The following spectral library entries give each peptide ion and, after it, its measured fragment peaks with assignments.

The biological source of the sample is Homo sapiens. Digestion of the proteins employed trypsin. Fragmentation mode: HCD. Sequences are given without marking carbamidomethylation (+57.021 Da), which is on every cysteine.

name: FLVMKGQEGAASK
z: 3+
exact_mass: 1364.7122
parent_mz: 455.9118
m/e	I	assignment
120.081	100	imm F
129.103	63	y1-18
130.086	4	y1-17
136.076	3
147.113	9	y1
155.118	11
185.165	8	internal LV-28
203.122	21	internal VM-28
213.160	6	internal LV
215.121	2
216.134	5	y2-18
231.115	5	internal VM
233.165	86	a2
234.145	9	y2
237.124	2
244.166	5
260.143	9	internal MK
261.161	25	b2
292.679	4
298.176	2
305.182	5	y3
339.120	1
382.140	8
389.711	3
390.654	10
392.153	22
399.657	3
404.650	1
423.675	4
429.721	5	y9-17(2+)
432.190	2
432.684	7
433.241	9	y5
438.188	9
438.237	41	y9(2+)
438.683	20
441.195	5
447.195	51
447.690	71
465.958	5
495.241	2	y10-17(2+)
503.754	40	y10(2+)
544.282	5
544.777	4	y11-17(2+)
553.288	54	y11(2+)
562.283	7	y6
584.353	12
609.830	14	y12(2+)
642.322	3
649.400	4
668.233	3
673.315	3	y7-17
690.339	5	y7
729.352	4	y8-18
747.364	59	y8
753.284	7
765.290	4
778.414	3
780.448	1
783.297	25
808.467	4
872.431	2
875.457	35	y9
1006.499	8	y10
Assignment confidence: 99%